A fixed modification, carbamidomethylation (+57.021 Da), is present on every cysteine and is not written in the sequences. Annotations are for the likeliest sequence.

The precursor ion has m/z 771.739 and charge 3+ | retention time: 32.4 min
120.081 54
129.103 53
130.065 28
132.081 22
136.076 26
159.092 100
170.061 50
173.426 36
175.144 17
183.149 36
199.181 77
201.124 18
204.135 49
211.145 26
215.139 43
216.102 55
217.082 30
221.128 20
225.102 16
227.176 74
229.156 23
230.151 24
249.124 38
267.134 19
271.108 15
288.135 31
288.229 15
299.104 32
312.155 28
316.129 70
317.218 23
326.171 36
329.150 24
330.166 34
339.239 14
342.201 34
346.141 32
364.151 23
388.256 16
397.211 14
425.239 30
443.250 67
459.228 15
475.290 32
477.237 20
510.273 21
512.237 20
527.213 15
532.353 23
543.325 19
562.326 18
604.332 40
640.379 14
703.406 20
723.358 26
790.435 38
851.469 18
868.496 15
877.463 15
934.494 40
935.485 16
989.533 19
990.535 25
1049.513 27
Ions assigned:
129.103  y(1)-H2O
159.092  imm(W)
204.135  y(2)
288.135  a(2)
316.129  b(2)
317.218  y(3)
326.171  PLD internal
339.239  KPL internal
388.256  y(4)
397.211  PLDA internal
459.228  y(10)-NH3 2+
475.290  y(5)
512.237  PLDAD internal
604.332  y(6)
703.406  y(7)
723.358  y(15) 2+
790.435  y(8)
851.469  b(7)-NH3
868.496  b(7)
877.463  y(9)
934.494  y(10)
990.535  y(20)-H2O 2+
1049.513  y(11)
Rank 1: WELTKPLPLDADGSSVESAIGK (prob. 99%)
Modifications: none | Theoretical neutral mass: 2312.1900 Da | Explained intensity: 37% | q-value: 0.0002

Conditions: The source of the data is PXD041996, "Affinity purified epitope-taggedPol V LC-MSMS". This one is from Arabidopsis thaliana. The sample: strain: T87 cell line; material: cultured cells; genotype: stably expressing 3xFLAG-10xHis-NRPE1 and GFP; extract: anti-FLAG affinity purified Pol V complex; medium: JPL3 medium. For digestion, trypsin was used. The fragmentation method was HCD, and the measurements were made on Q Exactive.